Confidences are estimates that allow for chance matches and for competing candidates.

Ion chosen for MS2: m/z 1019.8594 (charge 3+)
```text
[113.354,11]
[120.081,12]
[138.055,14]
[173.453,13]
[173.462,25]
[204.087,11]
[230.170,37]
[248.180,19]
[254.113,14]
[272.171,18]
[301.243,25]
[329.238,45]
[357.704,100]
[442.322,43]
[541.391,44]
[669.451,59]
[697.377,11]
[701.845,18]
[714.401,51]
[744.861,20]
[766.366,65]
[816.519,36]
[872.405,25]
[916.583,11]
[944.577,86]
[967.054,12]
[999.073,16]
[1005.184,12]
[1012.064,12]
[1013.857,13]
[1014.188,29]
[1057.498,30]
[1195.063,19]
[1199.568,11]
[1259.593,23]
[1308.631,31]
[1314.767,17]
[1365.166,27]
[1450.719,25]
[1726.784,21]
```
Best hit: (+229.16)-VIVQFQPSSVPDEWGTTQDGQTRPR
Posterior probability: 0.90
Other candidates: none found
PTMs: a TMT 6/10/11-plex tag on the N-terminus; Formula: C131[13C]4H210N37[15N]O43; Share of listed intensity explained: 80%; Bonds covered: 11 of 24; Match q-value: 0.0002; Measured neutral mass: 3056.556 Da; Order not shown by the fragments: P7-V10, P11-D12, W14-D19, G20-R23, P24-R25
Peak labels: 357.70 (y(6)²⁺); 944.58 (b(6)); 766.37 (y(13)²⁺); 669.45 (b(4)); 714.40 (y(6)); 329.24 (b(1)); 541.39 (b(3)); 442.32 (b(2)); 230.17 (intact tag); 816.52 (b(5)); 1308.63 (y(23)²⁺); 1057.50 (y(19)²⁺); 1014.19 (parent-NH3³⁺); 1365.17 (y(24)²⁺); 301.24 (a(1)); 872.41 (y(15)²⁺); 1726.78 (y(15)-NH3); 1195.06 (y(21)²⁺); 701.85 (y(12)²⁺); 272.17 (y(2)); 1314.77 (b(10)); 1013.86 (parent-H2O³⁺); 120.08 (F immonium); 916.58 (a(6)); 1199.57 (y(11)-NH3); 697.38 (y(6)-NH3)

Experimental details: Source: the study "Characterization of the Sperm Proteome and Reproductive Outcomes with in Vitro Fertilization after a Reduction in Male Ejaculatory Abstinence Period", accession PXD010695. Sampled organism(s): Homo sapiens. Recorded for this sample: material: sperm from semen; clinical group: normal. Protease for the digest: trypsin. The instrument in this experiment was Orbitrap Fusion; ions were fragmented by HCD.